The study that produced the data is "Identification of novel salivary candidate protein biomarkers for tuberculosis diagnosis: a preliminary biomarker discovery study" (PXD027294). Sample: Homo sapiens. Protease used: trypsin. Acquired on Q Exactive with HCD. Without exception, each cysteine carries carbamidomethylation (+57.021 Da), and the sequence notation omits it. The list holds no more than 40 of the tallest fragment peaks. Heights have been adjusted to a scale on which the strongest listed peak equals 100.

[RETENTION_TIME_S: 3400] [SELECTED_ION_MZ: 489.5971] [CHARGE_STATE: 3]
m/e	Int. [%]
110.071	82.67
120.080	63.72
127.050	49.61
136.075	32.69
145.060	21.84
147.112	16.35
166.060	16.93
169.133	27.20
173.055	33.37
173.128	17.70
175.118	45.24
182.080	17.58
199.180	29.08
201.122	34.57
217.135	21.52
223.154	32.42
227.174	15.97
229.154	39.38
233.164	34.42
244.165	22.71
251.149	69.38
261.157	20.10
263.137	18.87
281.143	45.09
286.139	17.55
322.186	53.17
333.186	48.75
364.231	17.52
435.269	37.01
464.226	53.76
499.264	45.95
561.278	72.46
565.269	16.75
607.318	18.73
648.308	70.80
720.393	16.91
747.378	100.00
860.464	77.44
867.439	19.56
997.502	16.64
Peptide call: GDLAIHLVSPMGTR
Confidence in the match: high
Modified residues: none; Formula: C63H107N19O19S; Monoisotopic mass: 1465.7711 Da; Precursor mass error: -1.1 ppm; Intensity explained: 64%; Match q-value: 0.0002; Measured neutral mass: 1465.769 Da
Assigned peaks: immonium H 110.071 | a2 145.060 | b2 173.055 | y1 175.118 | int. IH-CO 223.154 | int. IH 251.149 | y5++ 281.143 | b3 286.139 | int. AIH 322.186 | y3 333.186 | int. IHL 364.231 | int. LAIH 435.269 | y4 464.226 | y9++ 499.264 | y5 561.278 | b6 607.318 | y6 648.308 | b7 720.393 | y7 747.378 | y8 860.464